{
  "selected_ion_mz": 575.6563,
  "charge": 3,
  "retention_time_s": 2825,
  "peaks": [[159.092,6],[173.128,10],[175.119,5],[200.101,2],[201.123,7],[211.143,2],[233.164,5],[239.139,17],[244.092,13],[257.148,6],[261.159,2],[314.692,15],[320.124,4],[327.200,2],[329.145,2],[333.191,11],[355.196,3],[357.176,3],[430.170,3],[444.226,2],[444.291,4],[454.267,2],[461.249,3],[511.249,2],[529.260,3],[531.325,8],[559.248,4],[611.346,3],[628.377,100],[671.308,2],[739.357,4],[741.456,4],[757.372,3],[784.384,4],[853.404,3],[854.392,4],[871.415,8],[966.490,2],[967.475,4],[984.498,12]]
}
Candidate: SIAQEVENLIPSGLVR (very high, 99%)
Monoisotopic mass: 1723.9468 Da
Bond coverage: 9 of 15
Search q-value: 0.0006
Precursor neutral mass: 1723.947 Da
Residues whose order the peaks leave open: S1-I2, A3-E5, V6-E7, G13-V15
Peaks accounted for:
ion	m/z
a2+	173.13
y1+	175.12
int(AQ)	200.10
b2+	201.12
int(IP)	211.14
int(EN)	244.09
y6++	314.69
int(AQE)	329.15
int(IPSG)	355.20
int(QEV)	357.18
y4+	444.29
int(PSGLV)	454.27
b5-H2O+	511.25
b5+	529.26
y5+	531.33
y6-NH3+	611.35
y6+	628.38
b7-H2O+	739.36
y7+	741.46
b7+	757.37
b8-H2O+	853.40
b8-NH3+	854.39
b8+	871.42
b9-H2O+	966.49
b9-NH3+	967.48
b9+	984.50

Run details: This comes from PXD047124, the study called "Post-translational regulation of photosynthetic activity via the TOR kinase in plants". The sample material stems from Nicotiana benthamiana. Recorded for this sample: material: leaf; treatment: biotin labelling; time: 30 min; extract: streptavidin enrichment of biotinylated proteins. Protease used: trypsin. Instrument: Q Exactive; fragmentation: HCD.